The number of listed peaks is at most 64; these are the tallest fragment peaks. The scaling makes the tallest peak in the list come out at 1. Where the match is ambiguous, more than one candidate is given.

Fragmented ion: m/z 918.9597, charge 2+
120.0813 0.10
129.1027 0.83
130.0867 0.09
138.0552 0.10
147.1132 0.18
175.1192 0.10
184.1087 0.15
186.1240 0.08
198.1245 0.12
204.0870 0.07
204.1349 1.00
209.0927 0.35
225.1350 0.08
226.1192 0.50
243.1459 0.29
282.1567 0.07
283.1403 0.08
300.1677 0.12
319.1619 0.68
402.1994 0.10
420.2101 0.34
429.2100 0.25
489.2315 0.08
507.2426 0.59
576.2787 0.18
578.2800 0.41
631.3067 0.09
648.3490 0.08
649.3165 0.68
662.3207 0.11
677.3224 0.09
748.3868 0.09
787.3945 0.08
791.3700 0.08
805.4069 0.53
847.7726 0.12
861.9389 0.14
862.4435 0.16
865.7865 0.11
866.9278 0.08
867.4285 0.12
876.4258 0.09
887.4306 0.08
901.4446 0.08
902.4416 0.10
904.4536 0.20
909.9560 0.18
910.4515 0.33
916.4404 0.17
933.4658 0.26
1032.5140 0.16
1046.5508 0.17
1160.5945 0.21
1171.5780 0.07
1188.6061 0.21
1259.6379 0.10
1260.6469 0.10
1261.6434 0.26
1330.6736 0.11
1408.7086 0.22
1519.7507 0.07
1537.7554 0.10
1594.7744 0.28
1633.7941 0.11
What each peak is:
- 147.11: y1 +K
- 204.13: y2 +G
- 319.16: y3 +N(deam)
- 420.21: y4 +T
- 507.24: y5 +S
- 578.28: y6 +A
- 649.32: y7 +A
- 748.39: y8 +V
- 805.41: y9 +G
- 933.47: y10 +Q
- 1046.55: y11 +L
- 1160.59: y12 +N
- 1261.64: y13 +T
- 1408.71: y14 +F
- 1537.76: y15 +E
- 1594.77: y16 +G
- 861.94: y17++ +K
- 243.15: b2 +NK
- 300.17: b3 +G
- 429.21: b4 +E
- 576.28: b5 +F
- 677.32: b6 +T
- 791.37: b7 +N
- 904.45: b8 +L
- 1032.51: b9 +Q
- 1188.61: b11 +GV
- 1259.64: b12 +A
- 1330.67: b13 +A
- 1633.79: b16 +STN(deam)
- 129.10: y1-H2O
- 130.09: y1-NH3
- 186.12: y2-H2O
- 402.20: y4-H2O
- 489.23: y5-H2O
- 631.31: y7-H2O
- 787.39: y9-H2O
- 916.44: y10-NH3
- 1519.75: y15-H2O
- 225.14: b2-H2O
- 226.12: b2-NH3
- 282.16: b3-H2O
- 283.14: b3-NH3
- 887.43: b8-NH3
- 1171.58: b11-NH3
- 909.96: p-H2O++
- 910.45: p-NH3++
- 120.08: imm. F
- 862.44: y17++ isotope
- 1260.65: b12 isotope
Shortlist:
1. NKGEFTNLQGVAASTN(deam)GK (99%)
Modifications: deamidation on N16 | Molecular formula: C77H125N23O29 | Theoretical neutral mass: 1835.9014 Da | Mass error: +1.9 ppm | Matched intensity: 86% | Backbone bonds with an ion: 17 of 17 | Source protein: Tripartite motif-containing protein 2 (TRIM2, Q9C040) | Position in protein: 482-499 | Organism: Homo sapiens | Residues the ladder does not order: none

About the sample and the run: Sampled organism(s): Homo sapiens. Conditions of this sample: material: kidney tissue; method: LC-MS/MS, Q Exactive HF. The proteins underwent trypsin digestion. Peptide fragmentation: HCD.